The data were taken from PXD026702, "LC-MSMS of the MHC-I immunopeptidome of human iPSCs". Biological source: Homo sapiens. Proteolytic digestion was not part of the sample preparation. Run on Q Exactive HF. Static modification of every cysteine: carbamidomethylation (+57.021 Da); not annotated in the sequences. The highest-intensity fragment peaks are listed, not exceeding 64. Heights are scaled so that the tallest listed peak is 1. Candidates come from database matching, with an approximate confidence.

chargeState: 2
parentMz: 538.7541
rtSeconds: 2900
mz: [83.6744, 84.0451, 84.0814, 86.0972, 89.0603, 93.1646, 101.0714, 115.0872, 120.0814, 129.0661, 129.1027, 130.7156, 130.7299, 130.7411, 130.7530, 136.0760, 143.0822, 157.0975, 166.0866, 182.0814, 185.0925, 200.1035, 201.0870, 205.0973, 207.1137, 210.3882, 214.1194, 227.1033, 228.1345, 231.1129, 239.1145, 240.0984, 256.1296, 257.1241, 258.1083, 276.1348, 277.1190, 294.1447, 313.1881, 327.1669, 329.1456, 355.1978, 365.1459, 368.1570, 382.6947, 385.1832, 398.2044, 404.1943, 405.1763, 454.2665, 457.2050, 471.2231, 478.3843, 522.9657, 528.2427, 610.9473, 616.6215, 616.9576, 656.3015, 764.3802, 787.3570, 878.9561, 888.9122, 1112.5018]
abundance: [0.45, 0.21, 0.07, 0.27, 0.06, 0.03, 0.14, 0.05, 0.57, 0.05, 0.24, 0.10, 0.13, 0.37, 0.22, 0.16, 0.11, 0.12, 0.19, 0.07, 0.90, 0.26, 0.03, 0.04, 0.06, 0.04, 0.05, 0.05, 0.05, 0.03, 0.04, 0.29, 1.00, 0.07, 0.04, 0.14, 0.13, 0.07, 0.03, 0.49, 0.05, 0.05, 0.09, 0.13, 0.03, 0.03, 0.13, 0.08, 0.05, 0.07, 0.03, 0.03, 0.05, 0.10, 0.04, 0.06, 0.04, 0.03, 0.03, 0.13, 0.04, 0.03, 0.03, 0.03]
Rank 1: (ac)-AAAAAEQQQF (99%)
Mods: acetylation on the N-terminus
Theoretical neutral mass: 1075.4934 Da
Explained intensity: 57%
Assignments: [(84.0451, "immonium E-H2O"), (101.0714, "immonium Q"), (115.0872, "internal AA-CO"), (120.0814, "immonium F"), (143.0822, "internal AA"), (157.0975, "a2"), (166.0866, "y1"), (185.0925, "b2"), (201.0870, "internal AE"), (214.1194, "internal AAA"), (228.1345, "a3"), (240.0984, "internal EQ-H2O"), (256.1296, "b3"), (257.1241, "internal QQ"), (258.1083, "internal EQ"), (276.1348, "y2-H2O"), (277.1190, "y2-NH3"), (294.1447, "y2"), (327.1669, "b4"), (329.1456, "internal AEQ"), (385.1832, "internal QQQ"), (398.2044, "b5"), (404.1943, "y3-H2O"), (405.1763, "y3-NH3"), (457.2050, "internal AEQQ")]